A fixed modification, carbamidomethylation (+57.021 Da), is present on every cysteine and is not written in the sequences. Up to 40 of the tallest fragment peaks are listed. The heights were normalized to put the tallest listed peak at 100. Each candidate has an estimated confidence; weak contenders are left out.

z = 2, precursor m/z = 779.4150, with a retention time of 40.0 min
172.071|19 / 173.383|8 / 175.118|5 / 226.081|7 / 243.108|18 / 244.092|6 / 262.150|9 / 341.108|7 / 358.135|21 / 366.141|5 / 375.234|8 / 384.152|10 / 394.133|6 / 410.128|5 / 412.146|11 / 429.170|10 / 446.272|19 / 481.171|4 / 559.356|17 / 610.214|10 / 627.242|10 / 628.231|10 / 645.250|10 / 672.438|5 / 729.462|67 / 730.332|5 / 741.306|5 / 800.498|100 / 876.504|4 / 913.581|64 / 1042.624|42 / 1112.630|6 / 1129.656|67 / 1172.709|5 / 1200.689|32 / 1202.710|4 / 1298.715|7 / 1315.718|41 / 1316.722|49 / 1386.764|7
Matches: {"NGADASEIAGLLALSR": "99%"}
Modifications: none
Formula: C65H112N20O24
Matched intensity: 89%
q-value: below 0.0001
Organism: Ferrimicrobium acidiphilum
Precursor neutral mass: 1556.815 Da
Fragment assignments: 175.118 = y1; 262.150 = y2; 375.234 = y3; 446.272 = y4; 559.356 = y5; 672.438 = y6; 729.462 = y7; 800.498 = y8; 913.581 = y9; 1042.624 = y10; 1129.656 = y11; 1200.689 = y12; 1315.718 = y13; 1386.764 = y14; 172.071 = b2; 243.108 = b3; 358.135 = b4; 429.170 = b5; 645.250 = b7; 1112.630 = y11-NH3; 226.081 = b3-NH3; 341.108 = b4-NH3; 412.146 = b5-NH3; 627.242 = b7-H2O; 741.306 = b8-NH3; 244.092 = int. GAD; 1316.722 = y13 iso1

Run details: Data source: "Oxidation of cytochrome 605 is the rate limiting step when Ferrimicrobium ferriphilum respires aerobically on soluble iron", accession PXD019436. In terms of species, the sample is from Ferrimicrobium acidiphilum DSM 19497. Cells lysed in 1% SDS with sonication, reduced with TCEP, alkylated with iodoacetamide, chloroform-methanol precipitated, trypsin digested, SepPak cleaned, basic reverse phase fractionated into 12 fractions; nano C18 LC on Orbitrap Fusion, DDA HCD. Sample conditions: strain: DSM 19497; material: cells. The peptides result from digestion with trypsin. How were the spectra acquired? On Orbitrap Fusion, using HCD.